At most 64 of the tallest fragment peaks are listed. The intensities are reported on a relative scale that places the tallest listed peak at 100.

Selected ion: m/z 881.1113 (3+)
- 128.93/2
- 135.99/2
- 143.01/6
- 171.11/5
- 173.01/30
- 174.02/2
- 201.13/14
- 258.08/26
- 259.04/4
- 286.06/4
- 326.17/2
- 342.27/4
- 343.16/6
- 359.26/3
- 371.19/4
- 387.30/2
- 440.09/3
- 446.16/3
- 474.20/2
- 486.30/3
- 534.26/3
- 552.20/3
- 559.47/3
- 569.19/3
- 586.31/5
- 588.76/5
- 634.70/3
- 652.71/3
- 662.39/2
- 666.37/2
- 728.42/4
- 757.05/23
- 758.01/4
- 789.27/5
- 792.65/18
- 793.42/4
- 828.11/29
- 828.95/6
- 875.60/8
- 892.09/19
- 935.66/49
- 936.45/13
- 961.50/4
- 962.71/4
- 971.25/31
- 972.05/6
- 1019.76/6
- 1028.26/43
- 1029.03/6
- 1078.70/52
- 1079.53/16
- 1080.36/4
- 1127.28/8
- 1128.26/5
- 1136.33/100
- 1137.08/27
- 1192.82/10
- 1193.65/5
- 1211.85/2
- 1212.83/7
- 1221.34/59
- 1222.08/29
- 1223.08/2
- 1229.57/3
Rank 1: SLGLDTNASQAAGGRAPLEEGSLSPSR
Posterior probability: 0.99
Formula: C108H181N35O42 | Calculated monoisotopic mass: 2640.3103 Da | Error: +0.7 ppm | Matched intensity: 70% | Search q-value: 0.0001 | Species: Mus musculus | Observed mass: 2640.312 Da
Annotation: y3+ 359.26, y4+ 446.16, y5+ 559.47, y9+ 961.50, y11++ 586.31, y14++ 728.42, y15++ 757.05, y16++ 792.65, y17++ 828.11, y18++ 892.09, y19++ 935.66, y20++ 971.25, y21++ 1028.26, y22++ 1078.70, y23++ 1136.33, y24++ 1192.82, y25++ 1221.34, b2+ 201.13, b3+ 258.08, b4+ 371.19, b5+ 486.30, y23-H2O++ 1127.28, a2+ 173.01

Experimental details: Taxon: Mus musculus. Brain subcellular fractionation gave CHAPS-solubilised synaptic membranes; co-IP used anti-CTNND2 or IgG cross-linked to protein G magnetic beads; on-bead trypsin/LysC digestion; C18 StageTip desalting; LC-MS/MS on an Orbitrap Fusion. Experimental condition: strain: Swiss; material: brain synaptic membrane fraction; time: postnatal day 15. The enzyme used for digestion was trypsin. Instrument: Orbitrap Fusion (fragmentation by HCD). Fragment masses are of low resolution, good to about 0.5 m/z.